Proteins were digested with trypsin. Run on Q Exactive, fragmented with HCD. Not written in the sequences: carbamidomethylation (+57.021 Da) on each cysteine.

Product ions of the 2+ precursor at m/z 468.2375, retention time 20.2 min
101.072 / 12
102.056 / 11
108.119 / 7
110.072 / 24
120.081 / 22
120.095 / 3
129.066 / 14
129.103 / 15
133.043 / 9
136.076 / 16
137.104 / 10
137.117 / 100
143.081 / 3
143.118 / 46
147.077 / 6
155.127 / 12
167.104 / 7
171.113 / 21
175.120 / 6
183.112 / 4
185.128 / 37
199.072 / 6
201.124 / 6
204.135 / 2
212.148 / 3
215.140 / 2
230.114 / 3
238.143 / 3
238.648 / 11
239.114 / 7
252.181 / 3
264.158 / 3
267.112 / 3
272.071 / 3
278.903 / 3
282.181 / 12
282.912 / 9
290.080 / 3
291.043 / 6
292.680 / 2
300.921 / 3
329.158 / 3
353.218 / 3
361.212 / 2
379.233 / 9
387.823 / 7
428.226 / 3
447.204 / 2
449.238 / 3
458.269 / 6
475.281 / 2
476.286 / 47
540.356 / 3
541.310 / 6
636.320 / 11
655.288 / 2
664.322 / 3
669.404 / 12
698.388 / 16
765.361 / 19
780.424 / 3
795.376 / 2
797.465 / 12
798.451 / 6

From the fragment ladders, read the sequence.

The precursor ion (m/z 468.2375, charge 2+) has a neutral mass of 934.460 Da.

The y series goes from the C-terminus, and its starting value is water plus a proton (19.018):
y1 185.128: +166.110 = R(+10.01)
y2 282.181: +97.053 = P
y3 379.233: +97.052 = P
y4 476.286: +97.053 = P
y5 636.320: +160.034 = C(+57.02)
y6 765.361: +129.041 = E
The last y ion falls 170.11 short of MH+, which corresponds to a gap that may be A + V, or G + L/I (this step gives no order)

The steps fix (170.11 Da)ECPPPR[Label:13C(6)15N(4)], where a mass stands for residues that they leave open.

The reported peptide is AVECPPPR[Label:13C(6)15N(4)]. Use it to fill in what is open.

The gap of 170.11 is AV, calculated 170.106.
Peptide mass: 934.457 Da (calculated).

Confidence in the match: 0.99
Assigned peaks:
immonium E 102.056
immonium C(cam) 133.043
a2 143.118
b2 171.113
y1 185.128
y4++ 238.648
y2 282.181
y3 379.233
y4 476.286
y5 636.320
y6 765.361